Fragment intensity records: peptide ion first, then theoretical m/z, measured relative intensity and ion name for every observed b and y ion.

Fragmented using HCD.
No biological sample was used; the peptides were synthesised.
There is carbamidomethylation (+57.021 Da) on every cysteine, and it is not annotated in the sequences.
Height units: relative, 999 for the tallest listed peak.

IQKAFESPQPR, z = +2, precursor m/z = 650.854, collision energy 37
175.119;30 [y1]
242.150;250 [b2]
272.172;130 [y2]
370.245;20 [b3]
400.230;20 [y3]
441.282;130 [b4]
497.283;220 [y4]
530.283;160 [y9++]
584.315;549 [y5]
713.358;310 [y6]
860.426;699 [y7]
931.463;999 [y8]
1029.536;10 [b9]
1059.558;599 [y9]
1187.617;20 [y10]

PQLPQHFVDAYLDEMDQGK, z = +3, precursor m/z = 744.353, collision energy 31
147.113;140 [y1]
204.134;80 [y2]
226.119;999 [b2]
332.193;340 [y3]
339.203;430 [b3]
351.190;310 [b6++]
424.724;230 [b7++]
447.220;200 [y4]
531.772;340 [b9++]
564.314;200 [b5]
567.291;140 [b10++]
578.260;150 [y5]
701.373;240 [b6]
707.303;210 [y6]
822.330;629 [y7]
935.414;330 [y8]
946.928;60 [y16++]
1098.477;170 [y9]
1133.574;180 [b10]
1169.514;80 [y10]
1284.541;180 [y11]
1383.610;160 [y12]
1530.678;50 [y13]

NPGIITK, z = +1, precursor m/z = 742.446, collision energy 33
147.113;140 [y1]
212.103;779 [b2]
248.160;330 [y2]
269.124;999 [b3]
361.245;519 [y3]
382.208;949 [b4]
474.329;150 [y4]
495.293;350 [b5]
531.350;200 [y5]
596.340;100 [b6]
628.403;669 [y6]

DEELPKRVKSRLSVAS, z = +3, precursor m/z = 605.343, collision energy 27
106.050;91 [y1]
245.077;272 [b2]
374.119;363 [b3]
664.412;999 [y12++]
720.954;454 [y13++]
785.475;636 [y14++]
854.989;182 [b15++]

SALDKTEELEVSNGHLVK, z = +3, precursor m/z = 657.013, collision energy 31
147.113;200 [y1]
159.076;270 [b2]
246.181;120 [y2]
272.160;60 [b3]
359.265;70 [y3]
377.714;120 [y7++]
387.187;50 [b4]
427.248;140 [y8++]
437.711;80 [b8++]
491.769;30 [y9++]
494.253;50 [b9++]
496.324;60 [y4]
515.282;60 [b5]
548.311;50 [y10++]
553.346;170 [y5]
558.775;70 [b10++]
608.309;190 [b11++]
616.330;70 [b6]
667.389;260 [y6]
727.878;10 [y13++]
745.373;100 [b7]
754.421;999 [y7]
791.925;70 [y14++]
805.886;60 [b15++]
849.439;120 [y15++]
862.429;60 [b16++]
874.415;549 [b8]
905.981;130 [y16++]
941.499;10 [y17++]
982.532;280 [y9]
987.499;240 [b9]
1095.616;70 [y10]
1116.542;260 [b10]
1215.610;20 [b11]

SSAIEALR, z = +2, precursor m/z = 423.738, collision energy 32
175.071;200 [b2]
175.119;200 [y1]
246.108;110 [b3]
288.203;50 [y2]
301.187;60 [y5++]
359.193;20 [b4]
359.240;350 [y3]
488.283;999 [y4]
601.367;699 [y5]
672.404;719 [y6]
759.436;100 [y7]

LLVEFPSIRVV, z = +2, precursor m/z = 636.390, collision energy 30
227.175;939 [b2]
326.244;180 [b3]
335.716;120 [y6++]
373.256;50 [y3]
409.250;160 [y7++]
455.286;130 [b4]
486.340;20 [y4]
523.306;10 [y9++]
573.372;60 [y5]
602.355;30 [b5]
670.425;999 [y6]
817.493;410 [y7]
946.536;380 [y8]
1045.604;320 [y9]
1158.688;20 [y10]

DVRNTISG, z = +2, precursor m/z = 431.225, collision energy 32
163.071;699 [y2]
215.103;50 [b2]
243.127;20 [b4++]
293.651;90 [b5++]
371.204;90 [b3]
393.709;20 [b7++]
485.247;170 [b4]
586.294;999 [b5]
647.347;50 [y6]
699.378;240 [b6]

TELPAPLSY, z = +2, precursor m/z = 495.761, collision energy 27
182.081;999 [y1]
231.098;340 [b2]
269.113;619 [y2]
344.182;130 [b3]
382.197;20 [y3]
441.234;50 [b4]
479.250;220 [y4]
512.271;210 [b5]
609.324;140 [b6]
647.340;80 [y6]
722.408;150 [b7]
760.424;40 [y7]